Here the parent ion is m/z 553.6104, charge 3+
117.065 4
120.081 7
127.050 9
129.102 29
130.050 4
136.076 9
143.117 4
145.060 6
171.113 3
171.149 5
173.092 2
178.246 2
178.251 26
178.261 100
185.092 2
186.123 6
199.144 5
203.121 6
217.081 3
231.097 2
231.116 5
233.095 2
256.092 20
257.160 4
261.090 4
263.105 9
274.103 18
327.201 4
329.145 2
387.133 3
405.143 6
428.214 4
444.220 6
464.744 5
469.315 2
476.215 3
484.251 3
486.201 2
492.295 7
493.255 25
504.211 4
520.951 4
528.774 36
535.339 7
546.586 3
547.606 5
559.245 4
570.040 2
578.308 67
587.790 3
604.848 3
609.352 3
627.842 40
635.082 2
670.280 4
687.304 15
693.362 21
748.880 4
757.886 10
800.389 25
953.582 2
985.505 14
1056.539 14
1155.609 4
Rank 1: GSEMVVAGKLQDRGPD
How sure: 0.99
Also possible: none
Modified residues: none | Chemical formula: C68H115N21O25S | Calculated monoisotopic mass: 1657.8094 Da | Bonds covered: 12 of 15 | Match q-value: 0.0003 | Protein: Inter-alpha-trypsin inhibitor heavy chain H4 (ITIH4, Q14624) | Organism: Homo sapiens | Measured neutral mass: 1657.809 Da
Peak annotations: 578.308 = y11^2, 627.842 = y12^2, 528.774 = y10^2, 493.255 = y9^2, 800.389 = y7, 693.362 = y13^2, 256.092 = b3-H2O, 274.103 = b3, 687.304 = y6, 985.505 = y9, 1056.539 = y10, 757.886 = y14^2, 127.050 = b2-H2O, 405.143 = b4, 145.060 = b2, 186.123 = int GK, 444.220 = y4, 203.121 = int MV-CO, 171.149 = int VV-CO, 199.144 = int VV, 231.116 = int MV, 547.606 = precursor-H2O^3, 464.744 = y8^2, 327.201 = int VVAG, 670.280 = y6-NH3, 559.245 = y5, 143.117 = int VA-CO, 1155.609 = y11, 504.211 = b5, 257.160 = int AGK, 261.090 = int EM, 748.880 = y14-H2O^2, 117.065 = a2, 217.081 = int SE, 476.215 = a5, 387.133 = b4-H2O, 171.113 = int VA, 484.251 = y9-H2O^2, 231.097 = y2, 486.201 = b5-H2O, 233.095 = int EM-CO

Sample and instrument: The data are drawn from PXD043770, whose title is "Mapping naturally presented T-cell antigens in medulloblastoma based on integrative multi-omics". The biological source of the sample is Homo sapiens. Recorded for this sample: material: brain tumor tissue; clinical group: medulloblastoma; extract: HLA class II immunoprecipitation (Tü39 and L243). No protease was used to prepare these peptides. Run on Orbitrap Fusion Lumos, fragmented with HCD.